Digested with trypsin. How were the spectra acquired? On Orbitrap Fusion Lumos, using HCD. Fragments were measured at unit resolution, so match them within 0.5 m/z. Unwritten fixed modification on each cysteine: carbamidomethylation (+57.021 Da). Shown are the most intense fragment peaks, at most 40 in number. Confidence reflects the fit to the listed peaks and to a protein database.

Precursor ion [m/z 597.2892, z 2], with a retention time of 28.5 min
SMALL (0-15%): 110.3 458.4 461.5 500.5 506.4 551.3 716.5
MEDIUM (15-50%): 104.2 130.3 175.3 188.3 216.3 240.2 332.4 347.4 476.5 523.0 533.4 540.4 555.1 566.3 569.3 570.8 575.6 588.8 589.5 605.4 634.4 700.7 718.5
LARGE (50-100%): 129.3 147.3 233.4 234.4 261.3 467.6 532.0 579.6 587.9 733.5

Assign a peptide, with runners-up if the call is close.
1. MEAEKEELSK, probability 99%

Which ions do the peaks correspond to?
y1-H2O at 129.3, y1 at 147.3, y2-H2O at 216.3, a2 at 233.4, y2 at 234.4, b2 at 261.3, b3 at 332.4, y3 at 347.4, y4-H2O or y8-H2O++ at 458.4, y8++ at 467.6, y4 at 476.5, y9++ at 532.0, b5 at 589.5, y5 at 605.4, b6 at 718.5, y6 at 733.5

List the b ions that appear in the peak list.
b2, b3, b5 and b6.

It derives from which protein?
Rootletin (Crocc, Q8CJ40), residues 1032 to 1041.